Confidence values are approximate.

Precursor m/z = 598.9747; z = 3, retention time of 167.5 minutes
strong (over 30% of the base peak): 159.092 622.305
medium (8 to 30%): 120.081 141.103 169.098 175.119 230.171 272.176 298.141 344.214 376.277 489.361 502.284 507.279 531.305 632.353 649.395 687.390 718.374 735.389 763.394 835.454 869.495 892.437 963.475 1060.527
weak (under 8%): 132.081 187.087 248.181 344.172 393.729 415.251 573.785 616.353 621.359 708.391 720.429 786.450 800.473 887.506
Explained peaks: [(175.12, "y1 +R"), (531.31, "y4 +GLW"), (632.35, "y5 +T"), (763.39, "y6 +M"), (892.44, "y7 +E"), (963.48, "y8 +A"), (1060.53, "y9 +P"), (344.21, "b1 +[+229.1629]-N"), (507.28, "b2 +Y"), (622.31, "b3 +D"), (735.39, "b4 +I"), (344.17, "y2-NH3"), (141.10, "internal PA-CO"), (169.10, "internal PA"), (298.14, "internal PAE"), (159.09, "imm(W)"), (230.17, "cleaved tag")]
Candidate sequences:
#1 [+229.1629]-NYDIPAEMTGLWR | near certain
PTMs: a TMT 6/10/11-plex tag on the N-terminus
Theoretical neutral mass: 1793.8973 Da
Error: +2.7 ppm
Bond coverage: 10 of 12
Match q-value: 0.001
Protein match: Chloride intracellular channel protein 5 (CLIC5, Q9NZA1)
Residues: 363-375
Protein's organism: Homo sapiens
Residues whose order the peaks leave open: G10-W12

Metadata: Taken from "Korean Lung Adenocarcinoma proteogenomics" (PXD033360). The sample analysed here came from Homo sapiens. Digestion of the proteins employed trypsin. Recorded with HCD fragmentation (instrument: Q Exactive).